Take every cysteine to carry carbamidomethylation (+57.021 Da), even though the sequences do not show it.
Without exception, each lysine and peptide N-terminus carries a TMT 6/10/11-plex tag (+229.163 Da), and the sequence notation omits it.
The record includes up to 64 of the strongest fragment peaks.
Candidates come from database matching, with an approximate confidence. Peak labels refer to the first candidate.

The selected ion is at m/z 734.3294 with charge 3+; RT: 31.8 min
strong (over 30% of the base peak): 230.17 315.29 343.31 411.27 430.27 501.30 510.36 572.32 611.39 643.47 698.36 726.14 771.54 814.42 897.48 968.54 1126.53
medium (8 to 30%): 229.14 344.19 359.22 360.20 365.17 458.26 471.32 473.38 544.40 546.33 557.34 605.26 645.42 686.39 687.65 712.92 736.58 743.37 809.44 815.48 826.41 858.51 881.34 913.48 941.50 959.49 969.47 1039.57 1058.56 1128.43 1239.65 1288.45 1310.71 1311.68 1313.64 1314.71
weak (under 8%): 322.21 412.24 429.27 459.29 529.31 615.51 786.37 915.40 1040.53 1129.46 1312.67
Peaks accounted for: y_5+ (605.26); y_7+ +FE (881.34); y_8+ +S (968.54); y_9+ +C (1128.43); y_10+ +C (1288.45); b_2+ +NN (458.26); b_3+ +V (557.34); b_4+ +E (686.39); b_5+ +Q (814.42); b_6+ +V (913.48); y_2-NH3+ (229.14); a_2+ (430.27); a_3+ (529.31); a_5+ (786.37); b_2+ M+1 (459.29); b_5+ M+1 (815.48); y_8+ M+1 (969.47); y_9+ M+1 (1129.46)
Best hit: NNVEQVCCSFECQAAR (confident)
Mass error: +0.1 ppm
Explained intensity: 22%
Cleavages seen: 9 of 15
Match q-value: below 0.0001
From protein: Collagen alpha-1(VI) chain (Col6a1, Q04857)
Species: Mus musculus
Order taken from the database: N1-N2, F10-E11, C12-R16

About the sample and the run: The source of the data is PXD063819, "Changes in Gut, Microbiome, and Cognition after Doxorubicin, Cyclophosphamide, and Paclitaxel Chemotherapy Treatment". This sample is of Mus musculus origin. Digestion enzyme: trypsin. Which instrument? Orbitrap Eclipse. Expect fragment mass errors of up to 0.5 m/z.